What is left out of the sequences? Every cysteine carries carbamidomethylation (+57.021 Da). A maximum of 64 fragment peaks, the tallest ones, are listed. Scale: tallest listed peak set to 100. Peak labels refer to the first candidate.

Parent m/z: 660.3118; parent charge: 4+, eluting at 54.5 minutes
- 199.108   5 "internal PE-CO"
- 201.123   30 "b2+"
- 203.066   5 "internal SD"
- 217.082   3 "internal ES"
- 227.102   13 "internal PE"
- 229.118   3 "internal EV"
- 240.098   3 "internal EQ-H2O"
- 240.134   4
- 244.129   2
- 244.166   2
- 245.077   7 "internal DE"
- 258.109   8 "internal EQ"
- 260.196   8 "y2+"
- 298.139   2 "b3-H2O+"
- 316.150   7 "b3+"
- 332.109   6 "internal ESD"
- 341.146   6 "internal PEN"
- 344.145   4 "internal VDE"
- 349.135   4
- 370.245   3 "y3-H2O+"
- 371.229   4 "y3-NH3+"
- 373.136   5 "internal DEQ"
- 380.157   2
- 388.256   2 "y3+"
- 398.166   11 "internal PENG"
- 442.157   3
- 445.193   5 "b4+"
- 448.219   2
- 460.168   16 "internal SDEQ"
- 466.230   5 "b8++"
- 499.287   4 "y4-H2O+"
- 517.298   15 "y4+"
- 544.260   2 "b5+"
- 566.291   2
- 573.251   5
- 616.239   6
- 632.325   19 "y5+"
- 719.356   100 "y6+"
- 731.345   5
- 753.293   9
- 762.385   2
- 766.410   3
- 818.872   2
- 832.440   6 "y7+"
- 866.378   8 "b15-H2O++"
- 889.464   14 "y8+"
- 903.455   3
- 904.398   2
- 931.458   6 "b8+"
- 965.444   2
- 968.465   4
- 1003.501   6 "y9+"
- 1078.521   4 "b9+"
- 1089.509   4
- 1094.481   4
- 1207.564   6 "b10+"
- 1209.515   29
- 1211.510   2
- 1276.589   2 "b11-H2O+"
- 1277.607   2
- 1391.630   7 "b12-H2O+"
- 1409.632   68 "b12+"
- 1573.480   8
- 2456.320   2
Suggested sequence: TVDEVLHHFESDPENGLSDEQIK - firm, 99%
Modifications: none
Formula: C113H172N30O43
Calculated mass: 2637.2195 Da
Bond coverage: 16 of 22
Order taken from the database: T1-V2, L6-H8, S11-D12, P13-E14, I22-K23

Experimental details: Sample origin: Schistosoma mansoni. Sample conditions: material: esophageal fragment; time: adult, 45 days after mouse infection. Digestion enzyme: trypsin.